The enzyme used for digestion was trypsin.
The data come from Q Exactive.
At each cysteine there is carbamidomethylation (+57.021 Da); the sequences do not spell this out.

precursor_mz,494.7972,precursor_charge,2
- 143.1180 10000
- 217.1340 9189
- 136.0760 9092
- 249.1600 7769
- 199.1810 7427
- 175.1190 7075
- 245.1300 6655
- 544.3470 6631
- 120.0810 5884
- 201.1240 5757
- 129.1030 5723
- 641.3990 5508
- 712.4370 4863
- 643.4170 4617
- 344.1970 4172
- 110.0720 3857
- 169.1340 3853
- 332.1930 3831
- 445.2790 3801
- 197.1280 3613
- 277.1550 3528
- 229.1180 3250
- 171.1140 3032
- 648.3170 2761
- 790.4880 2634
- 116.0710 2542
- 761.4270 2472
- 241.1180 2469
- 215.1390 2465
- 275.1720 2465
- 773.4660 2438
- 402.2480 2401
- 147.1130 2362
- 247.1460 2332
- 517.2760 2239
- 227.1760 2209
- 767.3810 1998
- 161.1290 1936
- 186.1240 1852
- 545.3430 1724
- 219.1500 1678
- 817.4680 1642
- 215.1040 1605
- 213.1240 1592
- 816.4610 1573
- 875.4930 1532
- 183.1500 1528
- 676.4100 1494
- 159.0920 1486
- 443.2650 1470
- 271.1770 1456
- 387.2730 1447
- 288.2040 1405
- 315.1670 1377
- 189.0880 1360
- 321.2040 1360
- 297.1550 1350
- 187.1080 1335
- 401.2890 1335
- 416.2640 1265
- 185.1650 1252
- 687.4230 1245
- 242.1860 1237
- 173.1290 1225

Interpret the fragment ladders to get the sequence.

The precursor at m/z 494.7972, charge 2+, has a neutral mass of 987.580 Da.

Reading the y ions from the C-terminus, with water plus a proton (19.018) as the start:
y1 175.1190: +156.1012 = R
y2 288.2040: +113.0850 = L/I
y3 401.2890: +113.0850 = L/I
y4 544.3470: +143.0580 = E(+14.02)
y5 641.3990: +97.0520 = P
y6 712.4370: +71.0380 = A
y7 875.4930: +163.0560 = Y
What is left from the last y ion to MH+: 113.09 = L/I

The matching peptide is LYAPE[Methyl]ILR; 987.575 Da is its calculated mass. The ladders do not distinguish L from I.

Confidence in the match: 90%
Peak identities:
- 136.0760: imm Y
- 175.1190: y1
- 249.1600: a2
- 271.1770: y2-NH3
- 277.1550: b2
- 288.2040: y2
- 321.2040: y5(2+)
- 401.2890: y3
- 544.3470: y4
- 641.3990: y5
- 712.4370: y6
- 875.4930: y7